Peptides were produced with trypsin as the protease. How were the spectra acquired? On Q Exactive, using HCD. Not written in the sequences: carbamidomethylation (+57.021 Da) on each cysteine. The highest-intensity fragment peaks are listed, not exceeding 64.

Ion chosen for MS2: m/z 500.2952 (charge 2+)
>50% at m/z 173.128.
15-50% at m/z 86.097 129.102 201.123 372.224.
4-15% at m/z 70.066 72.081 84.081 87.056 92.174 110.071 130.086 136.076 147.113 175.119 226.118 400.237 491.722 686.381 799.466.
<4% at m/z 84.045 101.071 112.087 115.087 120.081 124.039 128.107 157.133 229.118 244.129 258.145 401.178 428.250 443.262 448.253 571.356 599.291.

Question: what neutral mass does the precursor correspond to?
998.576 Da, found by subtracting 1.00728 from the m/z and multiplying the difference by 2.

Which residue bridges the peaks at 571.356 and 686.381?
The residue mass of aspartate (D) is 115.027, which matches the gap of 115.025.

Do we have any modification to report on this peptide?
No.

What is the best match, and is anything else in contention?
SIIDKAPQK 99%

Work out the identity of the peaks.
imm(P) 70.066 | imm(Q-NH3) 84.045 | imm(K-NH3) 84.081 | imm(L/I) 86.097 | imm(Q) 101.071 | y_1-H2O 129.102 | y_1-NH3 130.086 | y_1 147.113 | a_2 173.128 | b_2 201.123 | PQ internal 226.118 | ID internal 229.118 | DK internal 244.129 | y_2-NH3 258.145 | y_3 372.224 | y_7++ 400.237 | IDKA internal 428.250 | y_4 443.262 | y_5 571.356 | y_6 686.381 | y_7 799.466

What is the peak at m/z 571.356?
The annotation at m/z 571.356 is y_5, which stands for the last 5 residues (KAPQK), charge 1+.